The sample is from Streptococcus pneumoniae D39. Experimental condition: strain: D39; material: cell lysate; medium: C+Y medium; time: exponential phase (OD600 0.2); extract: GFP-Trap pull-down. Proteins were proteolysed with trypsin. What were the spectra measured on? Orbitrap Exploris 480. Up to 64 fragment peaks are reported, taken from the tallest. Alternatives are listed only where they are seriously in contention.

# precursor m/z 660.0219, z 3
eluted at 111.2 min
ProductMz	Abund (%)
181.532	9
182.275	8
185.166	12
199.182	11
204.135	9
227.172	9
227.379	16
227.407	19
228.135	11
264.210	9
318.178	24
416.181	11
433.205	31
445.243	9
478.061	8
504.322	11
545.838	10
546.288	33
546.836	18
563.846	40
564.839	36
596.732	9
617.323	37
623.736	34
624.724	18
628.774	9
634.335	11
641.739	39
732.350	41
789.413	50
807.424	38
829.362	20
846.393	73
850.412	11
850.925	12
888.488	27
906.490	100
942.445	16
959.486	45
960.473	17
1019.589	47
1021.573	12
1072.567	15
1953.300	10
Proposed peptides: {"KYVIDTSVILNDALDNGK": 0.99}
Mods: none; Calculated mass: 1977.0419 Da; Bond coverage: 11 of 17; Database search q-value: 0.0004; Protein match: Adenylosuccinate synthetase (purA, Q04N48); Residues: 198-215; Residues the ladder does not order: K1-I4, D5-S7, G17-K18
Peak labels: y2 +GK = 204.135, y3 +N = 318.178, y4 +D = 433.205, y5 +L = 546.288, y6 +A = 617.323, y7 +D = 732.350, y8 +N = 846.393, y9 +L = 959.486, y10 +I = 1072.567, b4 = 504.322, b7 +DTS = 807.424, b8 +V = 906.490, b9 +I = 1019.589, y4-NH3 = 416.181, y8-NH3 = 829.362, y9-NH3 = 942.445, b7-H2O = 789.413, b8-H2O = 888.488, b8-NH3^2 = 445.243, int LN = 228.135